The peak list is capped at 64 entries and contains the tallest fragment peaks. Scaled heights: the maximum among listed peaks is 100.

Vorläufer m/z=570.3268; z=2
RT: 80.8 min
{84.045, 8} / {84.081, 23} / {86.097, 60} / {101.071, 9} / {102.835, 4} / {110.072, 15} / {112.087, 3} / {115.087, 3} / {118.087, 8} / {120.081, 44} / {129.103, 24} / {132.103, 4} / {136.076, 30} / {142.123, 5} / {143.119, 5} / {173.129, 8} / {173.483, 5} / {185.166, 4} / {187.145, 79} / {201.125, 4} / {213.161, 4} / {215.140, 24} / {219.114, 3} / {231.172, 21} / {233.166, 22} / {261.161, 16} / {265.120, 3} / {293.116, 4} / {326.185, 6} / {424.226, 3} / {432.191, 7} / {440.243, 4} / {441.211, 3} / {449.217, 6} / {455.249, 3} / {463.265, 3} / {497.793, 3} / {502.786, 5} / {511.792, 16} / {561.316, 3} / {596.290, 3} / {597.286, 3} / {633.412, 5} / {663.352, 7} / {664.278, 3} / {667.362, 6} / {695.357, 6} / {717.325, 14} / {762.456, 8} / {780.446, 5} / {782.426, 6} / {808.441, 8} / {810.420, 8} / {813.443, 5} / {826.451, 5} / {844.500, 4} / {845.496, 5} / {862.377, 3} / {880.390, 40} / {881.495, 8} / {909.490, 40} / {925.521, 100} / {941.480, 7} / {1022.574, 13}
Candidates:
1) TIYERFVLV | 0.99
Modified residues: none
Elemental formula: C55H86N12O14
Calculated mass: 1138.6386 Da
Precursor mass error: +0.4 ppm
Explained intensity: 64%
Cleavages seen: 7 of 8
Taxon: Homo sapiens
Residues the ladder does not order: T1-I2
Marked peaks: 84.045: imm. E-H2O | 86.097: imm. L/I | 112.087: imm. R-NH3 | 118.087: y1+ | 120.081: imm. F | 136.076: imm. Y | 187.145: a2+ | 213.161: y2-H2O+ | 215.140: b2+ | 231.172: y2+ | 265.120: internal YE-CO | 293.116: internal YE | 449.217: internal YER | 455.249: b7++ | 463.265: y7++ | 502.786: b8-H2O++ | 511.792: b8++ | 596.290: internal YERF | 633.412: y5+ | 663.352: b5+ | 762.456: y6+ | 782.426: a6+ | 810.420: b6+ | 881.495: a7+ | 909.490: b7+ | 925.521: y7+ | 1022.574: b8+
Further peaks fit a co-eluting peptide: FLYFEDHGL, 2+, precursor 570.77. Ions: 132.103: y1+ | 261.161: b2+ | 326.185: y3+ | 424.226: b3+ | 441.211: y4+ | 717.325: y6+ | 880.390: y7+

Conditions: Sample: Homo sapiens. The study characterises the HLA class I immunopeptidome of an Ewing sarcoma cell line expressing HLA-A*02:01 to find presented epitopes of the tumour-associated antigen LOXHD1. Cells were analysed before and after interferon gamma exposure, and the eluted peptides were fractionated into pools before LC-MS. Sample details: run type: fraction series; strain: SK-N-MC expressing HLA-A*02:01; material: cells; health: Ewing sarcoma; treatment: interferon gamma; dose: 100 IU/mL; time: 24 h; extract: HLA class I peptides (bb7.2 immunoprecipitation); fraction: 10. These are peptides measured without any protease digest. Measured on Orbitrap Fusion (HCD).